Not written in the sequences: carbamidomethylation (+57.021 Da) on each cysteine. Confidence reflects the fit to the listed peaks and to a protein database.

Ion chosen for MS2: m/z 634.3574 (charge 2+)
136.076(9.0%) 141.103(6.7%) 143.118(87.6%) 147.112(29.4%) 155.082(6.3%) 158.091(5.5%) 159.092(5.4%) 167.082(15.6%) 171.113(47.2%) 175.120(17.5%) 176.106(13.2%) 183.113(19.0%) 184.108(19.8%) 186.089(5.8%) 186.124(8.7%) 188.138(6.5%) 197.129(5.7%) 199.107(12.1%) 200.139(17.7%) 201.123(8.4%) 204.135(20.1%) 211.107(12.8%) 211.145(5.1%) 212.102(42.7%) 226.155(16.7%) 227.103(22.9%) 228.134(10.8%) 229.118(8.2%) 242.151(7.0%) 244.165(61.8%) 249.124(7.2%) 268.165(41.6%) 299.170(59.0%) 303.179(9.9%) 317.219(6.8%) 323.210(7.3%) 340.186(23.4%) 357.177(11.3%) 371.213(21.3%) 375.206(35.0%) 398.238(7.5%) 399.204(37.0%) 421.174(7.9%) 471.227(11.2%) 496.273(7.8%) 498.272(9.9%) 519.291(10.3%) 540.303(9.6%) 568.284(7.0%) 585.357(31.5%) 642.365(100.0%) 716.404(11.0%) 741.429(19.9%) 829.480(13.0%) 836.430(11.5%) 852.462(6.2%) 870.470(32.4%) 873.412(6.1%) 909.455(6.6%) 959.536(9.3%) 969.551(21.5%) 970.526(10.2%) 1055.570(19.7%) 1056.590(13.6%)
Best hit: GLQVEVPGIMPK 99%
Mods: none | Mass error: -0.3 ppm | Bonds covered: 8 of 11 | Source protein: L-carnitine dehydratase/bile acid-inducible protein (Rmet_2125, Q1LLH2) | Observed mass: 1266.700 Da | Order taken from the database: G1-L2, P7-I9
Explained peaks:
143.118,a2
147.112,y1
155.082,internal PG
171.113,b2
197.129,internal VP
200.139,internal QV-CO
201.123,internal VE-CO
211.107,internal VE-H2O
226.155,y2-H2O
228.134,internal QV
229.118,internal VE
242.151,internal LQ
244.165,y2
268.165,internal PGI
299.170,b3
357.177,internal QVE
371.213,y7²⁺
375.206,y3
398.238,b4
399.204,internal PGIM
540.303,y10-H2O²⁺
642.365,y6
741.429,y7
852.462,y8-H2O
870.470,y8
969.551,y9

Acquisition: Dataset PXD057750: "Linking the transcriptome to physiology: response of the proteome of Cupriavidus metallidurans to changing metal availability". The origin of the sample is Cupriavidus metallidurans CH34. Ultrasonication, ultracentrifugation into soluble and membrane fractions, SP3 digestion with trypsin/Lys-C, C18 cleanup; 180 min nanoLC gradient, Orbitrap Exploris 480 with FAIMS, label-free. Recorded for this sample: medium: Tris-buffered mineral salt medium with sodium gluconate. Proteins were cut into peptides with trypsin. MS2 spectra: HCD, acquired on Orbitrap Exploris 480.